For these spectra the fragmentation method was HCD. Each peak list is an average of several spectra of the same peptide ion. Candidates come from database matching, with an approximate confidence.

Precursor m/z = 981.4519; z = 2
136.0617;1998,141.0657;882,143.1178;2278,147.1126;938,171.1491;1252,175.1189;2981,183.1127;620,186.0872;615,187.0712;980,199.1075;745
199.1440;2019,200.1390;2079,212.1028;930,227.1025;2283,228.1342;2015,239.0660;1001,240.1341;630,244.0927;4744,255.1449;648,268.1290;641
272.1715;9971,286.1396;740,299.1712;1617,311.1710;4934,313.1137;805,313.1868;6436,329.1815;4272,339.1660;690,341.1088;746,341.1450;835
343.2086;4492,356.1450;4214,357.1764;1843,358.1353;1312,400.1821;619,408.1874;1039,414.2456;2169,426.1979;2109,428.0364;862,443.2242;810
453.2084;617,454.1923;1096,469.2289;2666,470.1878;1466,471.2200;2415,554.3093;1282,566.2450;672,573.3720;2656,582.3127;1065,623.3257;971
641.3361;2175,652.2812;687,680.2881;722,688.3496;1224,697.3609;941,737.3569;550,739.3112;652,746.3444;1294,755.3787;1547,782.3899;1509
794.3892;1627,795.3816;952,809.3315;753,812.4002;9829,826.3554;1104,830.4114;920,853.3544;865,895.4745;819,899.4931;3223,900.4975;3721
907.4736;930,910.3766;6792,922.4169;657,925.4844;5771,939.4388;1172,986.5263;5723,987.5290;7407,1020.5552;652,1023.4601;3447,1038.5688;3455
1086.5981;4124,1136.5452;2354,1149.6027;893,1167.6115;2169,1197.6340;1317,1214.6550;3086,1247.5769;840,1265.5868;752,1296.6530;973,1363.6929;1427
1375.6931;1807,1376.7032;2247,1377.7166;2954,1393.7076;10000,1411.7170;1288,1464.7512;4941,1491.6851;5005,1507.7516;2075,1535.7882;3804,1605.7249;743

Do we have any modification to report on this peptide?
Yes; phosphorylation on S14.

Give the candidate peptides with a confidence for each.
ADGINPEELLGNSS(+79.97)AAAPR - probable

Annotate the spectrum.
1393.71 [y14-98], 272.17 [y2], 812.40 [y9-98], 910.38 [y9], 925.48 [y10-98], 1491.69 [y14], 311.17 [int AAAP], 244.09 [b3], 343.21 [y3], 329.18 [a4], 356.15 [int PEE], 1038.57 [y11-98], 1023.46 [y10], 175.12 [y1], 469.23 [int PEEL], 471.22 [b5], 1136.55 [y11], 227.10 [int PE], 641.34 [y7-98], 414.25 [y4], 1167.61 [y12-98], 200.14 [int IN-28], 1507.75 [y15-98], 228.13 [int IN], 357.18 [b4], 755.38 [y8-98], 470.19 [int NPEE], 746.34 [y14(2+)], 554.31 [y6-98], 939.44 [b9], 826.36 [b8], 454.19 [b5-17], 582.31 [int PEELL], 187.07 [b2], 1296.65 [y13-98], 697.36 [y14-98(2+)], 212.10 [int NP], 853.35 [y8], 1247.58 [y12-18], 341.15 [int NPE], 443.22 [a5], 809.33 [b8-17], 1265.59 [y12], 199.11 [int PE-28], 1605.72 [y15], 286.14 [int DGI], 680.29 [b7-17], 339.17 [b4-18], 652.28 [y6], 922.42 [b9-17], 739.31 [y7], 255.14 [y2-17], 240.13 [int AAP], 400.18 [int DGIN], 453.21 [b5-18]

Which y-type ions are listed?
y1, y2, y3, y4, y6, y7, y8, y9, y10, y11, y12, y14 and y15.